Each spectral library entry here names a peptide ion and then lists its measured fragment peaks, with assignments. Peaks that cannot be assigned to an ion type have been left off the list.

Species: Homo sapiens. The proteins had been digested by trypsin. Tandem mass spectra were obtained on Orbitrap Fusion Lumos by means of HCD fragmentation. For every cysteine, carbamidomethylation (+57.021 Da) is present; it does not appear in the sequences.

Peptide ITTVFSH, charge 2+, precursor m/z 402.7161
86.10 : 100 "imm L/I"
156.08 : 35 "y1"
173.13 : 33 "int TV-CO"
243.11 : 24 "y2"
187.14 : 22 "a2"
390.18 : 17 "y3"
110.07 : 15 "imm H"
120.08 : 15 "imm F"
201.12 : 13 "int TV"
72.08 : 12 "imm V"
225.10 : 8 "y2-H2O"
590.29 : 8 "y5"
215.14 : 7 "b2"
197.13 : 7 "b2-H2O"
74.06 : 6 "imm T"
691.34 : 5 "y6"
489.25 : 5 "y4"
Certainty: firm, 99%

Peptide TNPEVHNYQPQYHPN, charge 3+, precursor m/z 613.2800
755.35 : 100 "y6"
230.11 : 79 "y2"
216.10 : 72 "b2"
812.37 : 65 "y13++ isotope"
811.87 : 49 "y13++"
110.07 : 31 "imm H"
526.24 : 28 "int PQYH"
199.07 : 23 "b2-NH3"
1160.51 : 21 "y9"
740.34 : 19 "int PEVHNY"
367.17 : 19 "y3"
803.36 : 18 "y13-NH3++"
136.08 : 18 "imm Y"
227.10 : 17 "int PE"
577.27 : 16 "int PEVHN"
188.10 : 16 "a2"
378.18 : 16 "y6++"
649.79 : 16 "y10++ isotope"
649.29 : 14 "y10++"
463.23 : 14 "int PEVH"
252.11 : 13 "int HN"
866.38 : 13 "y7-NH3"
1046.47 : 10 "y8"
698.82 : 10 "y11++"
326.17 : 9 "int PEV"
198.09 : 9 "b2-H2O"
543.23 : 8 "int HNYQ"
530.24 : 8 "y4"
213.09 : 8 "y2-NH3"
738.32 : 7 "y6-NH3"
389.18 : 7 "int YQP"
226.12 : 7 "int QP"
938.40 : 7 "b8-NH3"
349.16 : 7 "y3-H2O"
235.12 : 6 "int HP"
199.11 : 6 "int PE-CO"
Certainty: firm, 99%

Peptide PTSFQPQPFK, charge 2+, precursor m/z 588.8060
616.35 : 100 "y5"
978.51 : 86 "y8"
391.24 : 84 "y3"
171.11 : 63 "a2"
1079.55 : 60 "y9"
199.11 : 41 "b2"
561.27 : 24 "b5"
147.11 : 22 "y1"
268.13 : 22 "b3-H2O"
891.47 : 22 "y7"
226.12 : 21 "int QP"
727.38 : 20 "y6-NH3"
101.07 : 15 "imm Q"
129.10 : 15 "y1-H2O"
181.10 : 14 "b2-H2O"
286.14 : 12 "b3"
294.18 : 10 "y2"
120.08 : 9 "imm F"
245.13 : 9 "int PF"
786.38 : 9 "b7"
130.09 : 9 "y1-NH3"
276.13 : 9 "int FQ"
217.13 : 9 "int PF-CO"
405.21 : 8 "a4"
363.17 : 8 "int SFQ"
433.21 : 8 "b4"
415.20 : 7 "b4-H2O"
744.41 : 7 "y6"
502.27 : 6 "y4-NH3"
84.08 : 5 "imm K-NH3"
373.22 : 5 "y3-H2O"
543.26 : 5 "b5-H2O"
Certainty: firm, 99%